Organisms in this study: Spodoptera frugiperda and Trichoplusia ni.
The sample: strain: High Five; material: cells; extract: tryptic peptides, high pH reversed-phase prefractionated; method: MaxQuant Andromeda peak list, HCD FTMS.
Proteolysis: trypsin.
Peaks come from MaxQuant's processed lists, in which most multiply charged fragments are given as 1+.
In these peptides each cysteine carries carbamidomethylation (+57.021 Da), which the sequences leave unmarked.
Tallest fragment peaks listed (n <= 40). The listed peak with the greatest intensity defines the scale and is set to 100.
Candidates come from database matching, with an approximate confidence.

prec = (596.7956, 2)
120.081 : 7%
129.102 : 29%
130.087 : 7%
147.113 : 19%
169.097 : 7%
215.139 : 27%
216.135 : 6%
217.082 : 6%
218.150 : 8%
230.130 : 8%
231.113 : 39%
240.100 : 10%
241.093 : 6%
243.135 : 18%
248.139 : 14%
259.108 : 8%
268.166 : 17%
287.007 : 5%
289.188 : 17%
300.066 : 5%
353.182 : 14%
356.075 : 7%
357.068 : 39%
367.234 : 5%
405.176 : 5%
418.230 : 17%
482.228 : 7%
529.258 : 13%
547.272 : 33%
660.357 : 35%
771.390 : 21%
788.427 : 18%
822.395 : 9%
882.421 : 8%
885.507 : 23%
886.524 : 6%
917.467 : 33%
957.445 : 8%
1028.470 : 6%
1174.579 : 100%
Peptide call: QFEQLEEAAK
Assignment confidence: 0.99
Molecular formula: C52H81N13O19 | Calculated monoisotopic mass: 1191.5772 Da | Cleavages seen: 8 of 9 | Neutral mass: 1191.577 Da | Order not fixed by the main ion series: Q1-F2
Interpreted peaks:
120.081  imm. F
129.102  y1-H2O
130.087  y1-NH3
147.113  y1
218.150  y2
248.139  a2
259.108  b2-NH3
289.188  y3
405.176  b3
418.230  y4
529.258  y5-H2O
547.272  y5
660.357  y6
771.390  y7-NH3
917.467  y8
1028.470  b9-H2O